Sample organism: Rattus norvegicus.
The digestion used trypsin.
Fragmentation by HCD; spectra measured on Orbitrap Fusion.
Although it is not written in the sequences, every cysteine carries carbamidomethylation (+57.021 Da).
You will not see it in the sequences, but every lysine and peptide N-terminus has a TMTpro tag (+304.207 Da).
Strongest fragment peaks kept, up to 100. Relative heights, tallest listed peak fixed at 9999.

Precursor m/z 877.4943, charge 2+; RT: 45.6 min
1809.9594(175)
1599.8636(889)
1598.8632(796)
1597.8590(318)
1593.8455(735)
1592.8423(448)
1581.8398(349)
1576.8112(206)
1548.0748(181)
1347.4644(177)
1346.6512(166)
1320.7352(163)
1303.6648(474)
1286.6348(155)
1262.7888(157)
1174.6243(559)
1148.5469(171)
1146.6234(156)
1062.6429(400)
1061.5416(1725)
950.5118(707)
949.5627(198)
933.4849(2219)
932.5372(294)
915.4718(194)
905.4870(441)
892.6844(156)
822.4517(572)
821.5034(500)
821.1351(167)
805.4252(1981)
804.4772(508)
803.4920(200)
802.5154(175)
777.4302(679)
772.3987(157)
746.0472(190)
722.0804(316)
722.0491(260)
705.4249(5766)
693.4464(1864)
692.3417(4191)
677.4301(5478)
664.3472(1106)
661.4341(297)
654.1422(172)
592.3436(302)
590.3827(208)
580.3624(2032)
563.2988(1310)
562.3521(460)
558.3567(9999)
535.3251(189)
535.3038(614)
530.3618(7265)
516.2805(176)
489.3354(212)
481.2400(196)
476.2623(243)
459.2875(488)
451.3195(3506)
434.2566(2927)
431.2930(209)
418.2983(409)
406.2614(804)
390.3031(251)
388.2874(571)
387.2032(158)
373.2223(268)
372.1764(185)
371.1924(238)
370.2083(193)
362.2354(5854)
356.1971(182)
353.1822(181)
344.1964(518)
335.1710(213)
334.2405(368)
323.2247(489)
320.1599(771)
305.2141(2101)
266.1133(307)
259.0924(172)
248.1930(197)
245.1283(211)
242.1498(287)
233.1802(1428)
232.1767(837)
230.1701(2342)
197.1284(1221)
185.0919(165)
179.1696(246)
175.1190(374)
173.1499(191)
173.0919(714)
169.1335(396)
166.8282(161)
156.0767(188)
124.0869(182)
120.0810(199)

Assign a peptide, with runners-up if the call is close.
EEELQQLEK
Assignment confidence: 99%

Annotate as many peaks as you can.
305.2141 cleaved tag, 353.1822 internal ELQ-H2O, 370.2083 internal LQQ, 371.1924 internal ELQ, 372.1764 internal EEL, 406.2614 a1, 434.2566 b1, 451.3195 y1, 535.3038 a2, 562.3521 y2-H2O, 563.2988 b2, 580.3624 y2, 664.3472 a3, 692.3417 b3, 693.4464 y3, 777.4302 a4, 803.4920 y4-H2O, 804.4772 y4-NH3, 805.4252 b4, 821.5034 y4, 905.4870 a5, 915.4718 b5-H2O, 932.5372 y5-NH3, 933.4849 b5, 949.5627 y5, 1061.5416 b6, 1062.6429 y6, 1174.6243 b7, 1286.6348 b8-NH3, 1303.6648 b8, 1320.7352 y8

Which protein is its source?
Golgin subfamily A member 1 (Golga1, A6JEW1), residues 525 to 533.

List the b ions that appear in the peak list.
b1, b2, b3, b4, b5, b6, b7 and b8.